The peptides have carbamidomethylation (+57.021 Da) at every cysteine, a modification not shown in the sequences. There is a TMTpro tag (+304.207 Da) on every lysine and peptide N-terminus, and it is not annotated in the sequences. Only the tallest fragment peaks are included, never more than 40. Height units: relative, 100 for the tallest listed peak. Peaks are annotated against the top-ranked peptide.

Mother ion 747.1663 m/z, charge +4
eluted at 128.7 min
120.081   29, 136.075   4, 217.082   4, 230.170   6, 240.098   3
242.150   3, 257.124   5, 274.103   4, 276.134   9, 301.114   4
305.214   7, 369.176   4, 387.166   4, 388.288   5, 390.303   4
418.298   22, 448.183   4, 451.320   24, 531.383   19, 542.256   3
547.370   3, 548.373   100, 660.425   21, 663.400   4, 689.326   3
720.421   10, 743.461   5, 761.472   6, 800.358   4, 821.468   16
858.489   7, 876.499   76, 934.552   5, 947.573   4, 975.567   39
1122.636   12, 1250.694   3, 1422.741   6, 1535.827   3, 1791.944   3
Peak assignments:
451.320: y1+ +K
548.373: y2+ +P
663.400: y3+ +D
720.421: y4+ +G
821.468: y5+ +T
934.552: y6+ +I
418.298: b1+ +I
531.383: b2+ +L
660.425: b3+ +E
761.472: b4+ +T
876.499: b5+ +D
975.567: b6+ +V
1122.636: b7+ +F
1250.694: b8+ +Q
1422.741: b10+ +GD
1535.827: b11+ +I
1791.944: b13+ +QQ
743.461: b4-H2O+
858.489: b5-H2O+
390.303: a1+
947.573: a6+
217.082: TD internal
242.150: IQ internal
257.124: QQ internal
274.103: TGD internal
276.134: FQ internal
301.114: QGD internal
448.183: FQGD internal
120.081: immonium F
305.214: whole tag
Possible sequences:
* ILETDVFQGDIQQFLITGDPK | 99%
Molecular formula: C124[13C]14H219N27[15N]4O41; Monoisotopic mass: 2984.6356 Da; Bond coverage: 17 of 20; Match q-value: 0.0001; Observed mass: 2984.636 Da; Order taken from the database: G9-D10, F14-L15

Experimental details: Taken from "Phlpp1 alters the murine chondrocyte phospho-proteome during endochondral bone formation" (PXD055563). The sample analysed here came from Mus musculus. The sample: material: chondrocytes; extract: total protein (unenriched); fraction: 08. Digestion of the proteins employed trypsin. Source instrument: Orbitrap Fusion Lumos.